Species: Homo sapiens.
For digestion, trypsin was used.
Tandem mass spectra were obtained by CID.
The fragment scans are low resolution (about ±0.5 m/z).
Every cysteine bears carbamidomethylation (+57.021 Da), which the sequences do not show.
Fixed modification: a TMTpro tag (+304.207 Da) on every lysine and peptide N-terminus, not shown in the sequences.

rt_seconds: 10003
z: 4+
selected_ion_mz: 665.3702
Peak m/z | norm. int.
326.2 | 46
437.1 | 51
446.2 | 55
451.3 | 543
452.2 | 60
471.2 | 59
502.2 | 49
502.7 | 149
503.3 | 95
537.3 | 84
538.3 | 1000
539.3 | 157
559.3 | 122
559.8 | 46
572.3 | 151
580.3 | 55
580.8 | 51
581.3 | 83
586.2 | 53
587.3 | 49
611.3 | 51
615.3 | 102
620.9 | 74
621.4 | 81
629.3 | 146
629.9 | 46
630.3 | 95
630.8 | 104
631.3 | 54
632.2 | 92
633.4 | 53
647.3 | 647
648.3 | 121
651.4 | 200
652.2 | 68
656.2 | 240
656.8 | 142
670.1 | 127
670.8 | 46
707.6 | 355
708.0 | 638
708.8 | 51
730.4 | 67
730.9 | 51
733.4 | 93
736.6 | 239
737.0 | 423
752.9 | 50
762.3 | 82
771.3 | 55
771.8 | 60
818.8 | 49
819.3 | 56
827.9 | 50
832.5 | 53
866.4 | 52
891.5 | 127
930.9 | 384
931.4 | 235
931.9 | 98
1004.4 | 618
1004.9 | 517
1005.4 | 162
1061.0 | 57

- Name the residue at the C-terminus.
  The residue is lysine (K).

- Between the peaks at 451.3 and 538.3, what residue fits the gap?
  Observed difference: 87.0. Matching residue: serine (S). Residue mass: 87.0.

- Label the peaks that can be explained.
  y1 451.3; y2 538.3; y3 651.4; y3 2+ 326.2; y8 2+ 670.8; y10 2+ 771.3; y11 2+ 827.9; b6 891.5; b8 2+ 559.3; b13 2+ 866.4; b14 2+ 930.9; b15 2+ 1004.4; b16 2+ 1061.0; b11 2+ or y16 3+ 733.4; b5 or y10-H2O 2+ 762.3; y1 isotope 452.2; y2 isotope 539.3; y3 isotope 652.2

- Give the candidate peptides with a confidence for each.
    VGLTSEILNSFEHEFLSK: 0.99

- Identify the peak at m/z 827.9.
  That peak, m/z 827.9, is y11 2+: the last 11 residues (LNSFEHEFLSK), charge 2+.

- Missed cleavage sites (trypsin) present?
  Zero missed sites.

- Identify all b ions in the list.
  b6, b8, b13, b14, b15 and b16.

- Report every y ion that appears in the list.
  y1, y2, y3, y8, y10 and y11.